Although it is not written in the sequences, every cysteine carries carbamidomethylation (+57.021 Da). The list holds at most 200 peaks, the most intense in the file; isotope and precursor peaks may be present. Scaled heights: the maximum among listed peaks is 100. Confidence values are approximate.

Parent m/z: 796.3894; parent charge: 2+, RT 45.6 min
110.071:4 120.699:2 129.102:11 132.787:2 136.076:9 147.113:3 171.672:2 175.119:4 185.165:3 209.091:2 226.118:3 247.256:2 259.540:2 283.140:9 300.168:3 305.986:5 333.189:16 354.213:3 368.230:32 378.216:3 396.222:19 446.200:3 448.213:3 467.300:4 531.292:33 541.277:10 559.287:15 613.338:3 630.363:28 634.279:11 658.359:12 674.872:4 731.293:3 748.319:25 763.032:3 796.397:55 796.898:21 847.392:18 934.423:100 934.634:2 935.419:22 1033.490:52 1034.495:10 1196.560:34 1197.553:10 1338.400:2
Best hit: KN[Ammonia-loss]GLYVSVNGEDASR 70% / something else 30%
Peak annotations: 136.076 immonium Y, 175.119 y1, 209.091 b2-17, 226.118 b2, 283.140 b3, 333.189 y3, 368.230 a4, 378.216 b4-18, 396.222 b4, 448.213 y4, 531.292 a5, 541.277 b5-18, 559.287 b5, 630.363 a6, 634.279 y6, 658.359 b6, 731.293 y7-17, 748.319 y7, 847.392 y8, 934.423 y9, 935.419 y9 M+1, 1033.490 y10, 1034.495 y10 M+1, 1196.560 y11

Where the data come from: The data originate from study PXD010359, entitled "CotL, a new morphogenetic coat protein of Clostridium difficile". Source species: Clostridioides difficile 630. Recorded for this sample: strain: 630; material: spores; extract: total spore proteins, urea 8 M. The peptides result from digestion with trypsin. Recorded with HCD fragmentation (instrument: Q Exactive HF).